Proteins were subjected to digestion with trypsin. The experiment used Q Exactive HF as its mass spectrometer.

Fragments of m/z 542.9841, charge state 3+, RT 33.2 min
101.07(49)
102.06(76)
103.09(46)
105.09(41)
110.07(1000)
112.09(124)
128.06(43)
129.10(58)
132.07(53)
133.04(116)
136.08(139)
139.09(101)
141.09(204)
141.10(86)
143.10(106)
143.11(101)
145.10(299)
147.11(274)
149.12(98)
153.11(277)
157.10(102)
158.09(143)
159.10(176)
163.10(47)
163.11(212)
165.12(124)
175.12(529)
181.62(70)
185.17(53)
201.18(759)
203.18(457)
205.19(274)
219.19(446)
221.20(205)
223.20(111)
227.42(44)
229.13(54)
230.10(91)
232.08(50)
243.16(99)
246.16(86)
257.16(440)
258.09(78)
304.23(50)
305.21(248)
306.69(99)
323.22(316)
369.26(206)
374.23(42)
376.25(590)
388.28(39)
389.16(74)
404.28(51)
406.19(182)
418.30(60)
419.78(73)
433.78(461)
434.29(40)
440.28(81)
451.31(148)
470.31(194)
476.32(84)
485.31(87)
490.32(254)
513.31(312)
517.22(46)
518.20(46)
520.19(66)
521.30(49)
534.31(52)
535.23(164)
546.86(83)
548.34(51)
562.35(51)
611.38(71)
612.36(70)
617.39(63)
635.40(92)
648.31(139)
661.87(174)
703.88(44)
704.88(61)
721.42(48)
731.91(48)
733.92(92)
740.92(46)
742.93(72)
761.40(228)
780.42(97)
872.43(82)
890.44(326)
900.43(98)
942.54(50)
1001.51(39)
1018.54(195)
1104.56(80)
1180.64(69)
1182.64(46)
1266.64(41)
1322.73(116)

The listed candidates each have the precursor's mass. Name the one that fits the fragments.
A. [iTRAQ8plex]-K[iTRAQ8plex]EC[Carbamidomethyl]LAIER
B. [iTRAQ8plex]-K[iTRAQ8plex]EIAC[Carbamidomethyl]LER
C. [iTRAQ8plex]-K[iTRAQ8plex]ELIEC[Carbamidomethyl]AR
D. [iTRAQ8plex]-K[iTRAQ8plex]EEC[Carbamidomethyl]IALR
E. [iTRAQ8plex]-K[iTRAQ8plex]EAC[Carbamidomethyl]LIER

C, namely [iTRAQ8plex]-K[iTRAQ8plex]ELIEC[Carbamidomethyl]AR.

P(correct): 0.99
Peak annotations: 175.12 (y1); 433.78 (b2²⁺); 890.44 (y7); 490.32 (b3²⁺); 305.21 (intact tag); 761.40 (y6); 369.26 (b1²⁺); 406.19 (y3); 535.23 (y4); 158.09 (y1-NH3); 648.31 (y5); 112.09 (immonium R-NH3); 133.04 (immonium C(cam)); 246.16 (y2); 546.86 (b4²⁺); 872.43 (y7-H2O); 102.06 (immonium E); 389.16 (y3-NH3); 611.38 (b5²⁺); 229.13 (y2-NH3); 518.20 (y4-NH3); 517.22 (y4-H2O)